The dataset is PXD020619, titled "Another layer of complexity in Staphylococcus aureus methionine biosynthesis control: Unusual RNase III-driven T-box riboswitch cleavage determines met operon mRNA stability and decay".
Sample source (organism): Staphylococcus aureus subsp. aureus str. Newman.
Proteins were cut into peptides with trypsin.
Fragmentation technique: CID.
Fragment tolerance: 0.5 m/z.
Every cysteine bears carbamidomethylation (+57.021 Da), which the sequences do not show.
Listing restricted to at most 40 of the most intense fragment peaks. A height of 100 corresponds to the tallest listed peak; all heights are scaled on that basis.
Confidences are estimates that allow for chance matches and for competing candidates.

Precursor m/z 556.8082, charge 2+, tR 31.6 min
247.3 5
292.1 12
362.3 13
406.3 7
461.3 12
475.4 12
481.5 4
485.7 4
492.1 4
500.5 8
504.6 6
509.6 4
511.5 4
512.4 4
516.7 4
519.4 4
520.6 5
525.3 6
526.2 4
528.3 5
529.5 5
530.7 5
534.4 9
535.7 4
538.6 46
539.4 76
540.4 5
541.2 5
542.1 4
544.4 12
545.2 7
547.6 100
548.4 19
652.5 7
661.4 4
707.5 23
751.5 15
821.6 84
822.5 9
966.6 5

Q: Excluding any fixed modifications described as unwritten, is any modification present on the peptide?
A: None to report.

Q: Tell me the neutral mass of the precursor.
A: Result 1111.602 Da; calc: (m/z − 1.00728) × 2.

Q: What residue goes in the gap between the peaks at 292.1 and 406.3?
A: Here the gap is 114.2, a match for asparagine (N) with its residue mass of 114.0.

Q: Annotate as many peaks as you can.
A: 362.3 = y3; 461.3 = y4; 707.5 = y6; 821.6 = y7; 475.4 = y8 2+; 292.1 = b2; 406.3 = b3; 652.5 = b5; 751.5 = b6; 966.6 = b8; 547.6 = p-H2O 2+; 822.5 = y7 iso1

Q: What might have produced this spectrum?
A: YKNFVVSQK [firm, 99%]

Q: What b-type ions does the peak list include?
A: b2, b3, b5, b6 and b8.

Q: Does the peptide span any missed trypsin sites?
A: The peptide has 1, after K2.

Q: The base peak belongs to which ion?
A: m/z: 547.6 | Ion: p-H2O 2+ | Description: the whole peptide after loss of water